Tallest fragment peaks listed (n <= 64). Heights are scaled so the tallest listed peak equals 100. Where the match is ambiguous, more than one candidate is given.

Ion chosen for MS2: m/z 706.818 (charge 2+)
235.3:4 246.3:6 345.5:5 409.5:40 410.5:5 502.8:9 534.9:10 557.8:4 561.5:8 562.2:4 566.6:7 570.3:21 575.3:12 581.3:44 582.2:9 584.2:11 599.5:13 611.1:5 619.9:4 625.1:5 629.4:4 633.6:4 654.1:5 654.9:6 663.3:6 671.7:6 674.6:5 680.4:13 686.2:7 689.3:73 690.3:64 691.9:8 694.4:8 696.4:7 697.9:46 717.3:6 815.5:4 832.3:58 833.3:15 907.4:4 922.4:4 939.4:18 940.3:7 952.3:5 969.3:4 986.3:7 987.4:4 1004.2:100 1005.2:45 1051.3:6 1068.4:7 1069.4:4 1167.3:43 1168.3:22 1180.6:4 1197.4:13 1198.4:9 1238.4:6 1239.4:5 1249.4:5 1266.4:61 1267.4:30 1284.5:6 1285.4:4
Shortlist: {"SQEESRDGDYVK": "confident, 99%"}
Elemental formula: C57H89N17O25 | Matched intensity: 69% | Backbone bonds with an ion: 9 of 11 | Source protein: Cuticle protein (BEMITA_LOCUS4216, A0A9P0FZX9) | Species: Bemisia tabaci | Precursor neutral mass: 1411.621 Da | Residues whose order the peaks leave open: S5-R6, G8-D9
Annotated peaks: 246.3 = y2 | 409.5 = y3 | 410.5 = y3 13C | 502.8 = b9²⁺ | 534.9 = y9²⁺ | 575.3 = b10-H2O²⁺ | 581.3 = y5 | 582.2 = y5 13C | 584.2 = b10²⁺ | 599.5 = y10²⁺ | 663.3 = y11²⁺ | 696.4 = y6 | 697.9 = prec-H2O²⁺ | 717.3 = b6 | 832.3 = b7 | 833.3 = b7 13C | 922.4 = y8-NH3 | 939.4 = y8 | 940.3 = y8 13C | 986.3 = b9-H2O | 1004.2 = b9 | 1005.2 = b9 13C | 1051.3 = y9-NH3 | 1068.4 = y9 | 1069.4 = y9 13C | 1167.3 = b10 | 1168.3 = b10 13C | 1180.6 = y10-NH3 | 1197.4 = y10 | 1198.4 = y10 13C | 1249.4 = b11-NH3 | 1266.4 = b11 | 1267.4 = b11 13C

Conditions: This one is from Bemisia tabaci. Sample conditions: material: whole adult insects; medium: cotton seedlings. Digestion enzyme: trypsin. Measurements were performed with LTQ Orbitrap Velos as the instrument. Fragments were measured at unit resolution, so match them within 0.5 m/z.